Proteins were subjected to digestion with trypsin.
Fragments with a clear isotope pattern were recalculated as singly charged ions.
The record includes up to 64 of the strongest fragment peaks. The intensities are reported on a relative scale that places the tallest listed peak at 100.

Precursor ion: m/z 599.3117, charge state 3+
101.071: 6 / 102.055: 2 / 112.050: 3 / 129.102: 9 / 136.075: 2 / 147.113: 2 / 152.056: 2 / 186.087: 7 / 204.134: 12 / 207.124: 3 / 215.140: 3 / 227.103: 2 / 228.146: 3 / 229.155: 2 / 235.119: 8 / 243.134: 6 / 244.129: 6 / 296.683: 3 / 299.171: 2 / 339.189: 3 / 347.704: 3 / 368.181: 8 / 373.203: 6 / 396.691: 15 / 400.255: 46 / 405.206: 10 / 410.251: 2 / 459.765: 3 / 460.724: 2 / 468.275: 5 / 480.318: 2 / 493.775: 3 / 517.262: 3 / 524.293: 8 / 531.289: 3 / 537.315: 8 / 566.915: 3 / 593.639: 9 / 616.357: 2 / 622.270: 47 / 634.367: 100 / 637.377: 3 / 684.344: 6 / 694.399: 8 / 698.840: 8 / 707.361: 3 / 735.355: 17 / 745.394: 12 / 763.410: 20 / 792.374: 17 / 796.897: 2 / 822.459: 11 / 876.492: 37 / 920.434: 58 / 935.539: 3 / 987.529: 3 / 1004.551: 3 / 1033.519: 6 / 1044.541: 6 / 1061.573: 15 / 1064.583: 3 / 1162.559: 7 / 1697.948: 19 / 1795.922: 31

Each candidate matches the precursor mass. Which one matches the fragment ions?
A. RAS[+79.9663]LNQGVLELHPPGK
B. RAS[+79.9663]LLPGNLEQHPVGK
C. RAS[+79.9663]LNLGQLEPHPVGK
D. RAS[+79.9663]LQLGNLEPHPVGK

Choice C, RAS[+79.9663]LNLGQLEPHPVGK. Matched b and y ion counts: 5 for A, 7 for B, 23 for C and 16 for D.

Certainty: high
What each peak is: 147.113 y1 | 204.134 y2 | 400.255 y4 | 537.315 y5 | 634.367 y6 | 763.410 y7 | 876.492 y8 | 1004.551 y9 | 1061.573 y10 | 531.289 y10 2+ | 228.146 b2 | 622.270 b5 | 735.355 b6 | 368.181 b6 2+ | 792.374 b7 | 396.691 b7 2+ | 920.434 b8 | 460.724 b8 2+ | 1033.519 b9 | 517.262 b9 2+ | 1162.559 b10 | 698.840 b12 2+ | 796.897 b14 2+ | 129.102 y1-H2O | 745.394 y7-H2O | 373.203 y7-H2O 2+ | 987.529 y9-NH3 | 493.775 y9-H2O 2+ | 1044.541 y10-NH3 | 410.251 b4-H3PO4 | 524.293 b5-H3PO4 | 637.377 b6-H3PO4 | 694.399 b7-H3PO4 | 347.704 b7-H3PO4 2+ | 822.459 b8-H3PO4 | 935.539 b9-H3PO4 | 468.275 b9-H3PO4 2+ | 1064.583 b10-H3PO4 | 707.361 a6 | 593.639 parent-NH3 3+ | 1795.922 parent | 186.087 internal GQ | 207.124 internal PH-CO | 215.140 internal LE-CO | 227.103 internal EP | 235.119 internal PH | 243.134 internal LE | 299.171 internal LGQ | 101.071 Q immonium | 102.055 E immonium